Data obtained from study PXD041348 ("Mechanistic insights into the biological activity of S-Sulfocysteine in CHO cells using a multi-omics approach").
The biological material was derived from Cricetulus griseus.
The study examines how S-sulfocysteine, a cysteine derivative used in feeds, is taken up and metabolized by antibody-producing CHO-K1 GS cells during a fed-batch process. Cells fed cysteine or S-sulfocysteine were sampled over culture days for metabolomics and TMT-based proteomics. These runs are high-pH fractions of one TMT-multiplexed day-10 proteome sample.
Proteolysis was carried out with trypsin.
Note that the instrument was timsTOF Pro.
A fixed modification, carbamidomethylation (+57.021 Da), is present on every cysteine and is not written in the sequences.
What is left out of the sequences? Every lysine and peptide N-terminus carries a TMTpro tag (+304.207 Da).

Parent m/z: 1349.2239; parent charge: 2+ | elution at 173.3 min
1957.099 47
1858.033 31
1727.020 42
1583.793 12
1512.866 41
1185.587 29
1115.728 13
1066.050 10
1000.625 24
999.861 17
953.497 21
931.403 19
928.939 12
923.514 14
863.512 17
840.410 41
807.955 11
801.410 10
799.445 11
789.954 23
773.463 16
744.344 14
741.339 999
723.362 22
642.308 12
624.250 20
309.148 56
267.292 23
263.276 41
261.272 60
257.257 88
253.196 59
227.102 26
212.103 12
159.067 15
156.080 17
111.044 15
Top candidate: LDQILLNGNNITMLVPGGEGPEV
Estimated confidence: probable, 90%
Could also be: nothing close
PTMs: only the fixed ones; Chemical formula: C112[13C]7H198N28[15N]2O38S; Calculated mass: 2696.4380 Da; Protein: U6 snRNA-associated Sm-like protein LSm5 (Lsm5, A0A8C2M8J4); Taxon: Cricetulus griseus
Fragment matches:
212.103 → int PGG
227.102 → int PE
741.339 → y8
840.410 → y9
953.497 → y10
1000.625 → b6
1185.587 → y12
1512.866 → b11
1583.793 → y16
1858.033 → b14
1957.099 → b15